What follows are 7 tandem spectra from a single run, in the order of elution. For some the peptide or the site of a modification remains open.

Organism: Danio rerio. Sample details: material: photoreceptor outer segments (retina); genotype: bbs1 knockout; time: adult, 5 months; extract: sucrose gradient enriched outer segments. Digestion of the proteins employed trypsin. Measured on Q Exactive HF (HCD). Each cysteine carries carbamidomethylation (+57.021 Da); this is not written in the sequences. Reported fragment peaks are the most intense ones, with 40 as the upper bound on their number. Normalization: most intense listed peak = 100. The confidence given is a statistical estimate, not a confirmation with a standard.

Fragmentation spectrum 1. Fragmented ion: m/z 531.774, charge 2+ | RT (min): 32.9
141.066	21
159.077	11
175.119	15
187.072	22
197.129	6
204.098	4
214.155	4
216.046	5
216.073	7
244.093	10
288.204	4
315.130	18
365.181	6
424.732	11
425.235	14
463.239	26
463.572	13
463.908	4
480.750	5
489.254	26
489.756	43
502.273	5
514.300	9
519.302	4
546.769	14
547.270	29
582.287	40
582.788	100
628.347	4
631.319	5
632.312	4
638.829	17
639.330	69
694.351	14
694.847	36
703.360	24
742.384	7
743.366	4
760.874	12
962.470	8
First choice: VGYNNPELR via the M+1 peak, probable
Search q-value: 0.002
Source protein: Cyclic nucleotide-gated channel alpha-3 (cnga3b, A0A8M1RJV4)
Peak assignments: y1 at 175.119; y2 at 288.204; y4 at 514.300; y5 at 628.347; y6 at 742.384; y8 at 962.470

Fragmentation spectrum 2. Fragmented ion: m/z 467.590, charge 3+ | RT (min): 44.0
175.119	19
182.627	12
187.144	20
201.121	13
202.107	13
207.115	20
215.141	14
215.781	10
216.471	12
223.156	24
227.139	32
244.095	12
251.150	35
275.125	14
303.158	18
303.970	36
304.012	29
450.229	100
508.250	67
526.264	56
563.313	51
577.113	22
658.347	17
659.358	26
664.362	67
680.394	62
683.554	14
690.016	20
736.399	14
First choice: HLTSSPLTLSTSR via the M+1 peak, confident
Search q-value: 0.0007
Source protein: Glial fibrillary acidic protein (gfap, Q58EE9)
Peak assignments: y1 at 175.119; int(LT-CO) at 187.144; int(LS) at 201.121; int(LT) at 215.141; a2 at 223.156; b2 at 251.150; b6-H2O++ at 303.158; y4 at 450.229; b5-H2O at 508.250; b5 at 526.264; y5 at 563.313; y6 at 664.362; b7 at 736.399

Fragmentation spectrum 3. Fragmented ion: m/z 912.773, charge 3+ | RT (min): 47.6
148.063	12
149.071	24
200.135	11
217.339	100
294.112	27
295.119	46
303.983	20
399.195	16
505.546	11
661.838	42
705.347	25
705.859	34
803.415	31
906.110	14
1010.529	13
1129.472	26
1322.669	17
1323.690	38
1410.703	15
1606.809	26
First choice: EQKPEEECVPVSPSQQEQLIHDK via the M+2 peak, possible
Peak assignments: y3 at 399.195; y11++ at 661.838; y12++ at 705.347; y14++ at 803.415; precursor-H2O+++ at 906.110; y8 at 1010.529; b9 at 1129.472; y11 at 1322.669

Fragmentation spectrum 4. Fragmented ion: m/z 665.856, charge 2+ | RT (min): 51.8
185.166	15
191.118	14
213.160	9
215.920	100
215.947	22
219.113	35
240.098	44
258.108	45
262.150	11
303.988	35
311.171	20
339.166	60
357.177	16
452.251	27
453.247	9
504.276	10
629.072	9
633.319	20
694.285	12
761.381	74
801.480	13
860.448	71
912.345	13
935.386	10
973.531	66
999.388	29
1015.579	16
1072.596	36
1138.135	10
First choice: EQVLVQEELSR via the M+1 peak, confident
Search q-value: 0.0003
Source protein: Coiled-coil-helix-coiled-coil-helix domain containing 6b isoform X1 (chchd6b, A0A8M2BFY9)
Peak assignments: int(VL-CO) at 185.166; int(VL) at 213.160; b2-H2O at 240.098; b2 at 258.108; y2 at 262.150; b3-H2O at 339.166; b3 at 357.177; b4-H2O at 452.251; y4 at 504.276; y5 at 633.319; y6 at 761.381; y7 at 860.448; y8 at 973.531; y9 at 1072.596

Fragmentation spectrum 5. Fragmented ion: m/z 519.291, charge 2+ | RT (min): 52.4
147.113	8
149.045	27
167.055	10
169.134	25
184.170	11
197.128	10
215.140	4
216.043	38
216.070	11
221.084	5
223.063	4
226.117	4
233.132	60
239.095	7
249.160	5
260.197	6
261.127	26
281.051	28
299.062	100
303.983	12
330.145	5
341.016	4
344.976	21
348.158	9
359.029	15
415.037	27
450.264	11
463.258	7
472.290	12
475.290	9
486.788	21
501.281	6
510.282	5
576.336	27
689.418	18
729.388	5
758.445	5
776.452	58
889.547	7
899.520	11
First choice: M[Oxidation]LSLTSQLK via the M+1 peak, confident
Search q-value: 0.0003
Source protein: Solute carrier family 12 member 5 isoform X1 (slc12a5a, A0AC58JWE2)
Peak assignments: y1 at 147.113; b2-CH4SO at 197.128; a2 at 233.132; y2 at 260.197; b2 at 261.127; b3-H2O at 330.145; b3 at 348.158; y4 at 475.290; precursor-CH4SO++ at 486.788; precursor-NH3++ at 510.282; y5 at 576.336; y6 at 689.418; y7-H2O at 758.445; y7 at 776.452

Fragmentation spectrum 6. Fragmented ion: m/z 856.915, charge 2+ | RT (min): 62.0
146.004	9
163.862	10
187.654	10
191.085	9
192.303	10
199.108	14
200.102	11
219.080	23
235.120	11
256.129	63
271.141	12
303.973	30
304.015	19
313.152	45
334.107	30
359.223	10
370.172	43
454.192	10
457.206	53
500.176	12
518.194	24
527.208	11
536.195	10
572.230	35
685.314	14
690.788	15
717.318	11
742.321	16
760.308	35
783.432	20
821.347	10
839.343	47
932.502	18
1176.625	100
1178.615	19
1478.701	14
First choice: M[Oxidation]ADTTPFGTQADVTLK via the M+1 peak, probable
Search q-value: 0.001
Source protein: carbonyl reductase (NADPH) (cbr1, Q7SYD0)
Peak assignments: a2 at 191.085; b2 at 219.080; b3 at 334.107; b5-H2O at 518.194; y9 at 932.502; y11 at 1176.625

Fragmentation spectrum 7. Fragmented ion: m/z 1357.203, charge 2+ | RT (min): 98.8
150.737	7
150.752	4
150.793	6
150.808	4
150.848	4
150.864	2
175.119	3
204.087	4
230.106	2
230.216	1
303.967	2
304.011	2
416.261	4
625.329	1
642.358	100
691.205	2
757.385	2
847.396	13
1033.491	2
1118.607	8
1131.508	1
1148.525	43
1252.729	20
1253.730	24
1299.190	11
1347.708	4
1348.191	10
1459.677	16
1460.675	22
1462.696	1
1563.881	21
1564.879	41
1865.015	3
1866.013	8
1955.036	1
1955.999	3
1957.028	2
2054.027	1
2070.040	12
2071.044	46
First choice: DFVDRVDSVDPVDGVILIDPEQLR via the M+2 peak, probable
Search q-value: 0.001
Source protein: S-arrestin (saga, Q6NUV2)
Peak assignments: y1 at 175.119; y3 at 416.261; y5-NH3 at 625.329; y5 at 642.358; y6 at 757.385; b7 at 847.396; b9 at 1033.491; b10-NH3 at 1131.508; b10 at 1148.525; y11 at 1252.729; y11 isotope at 1253.730; precursor-NH3++ at 1347.708; b13 at 1459.677; b13 isotope at 1460.675; y14 at 1563.881; y14 isotope at 1564.879; y17 at 1865.015; y17 isotope at 1866.013; b18 at 1955.036; b19 at 2070.040; b19 isotope at 2071.044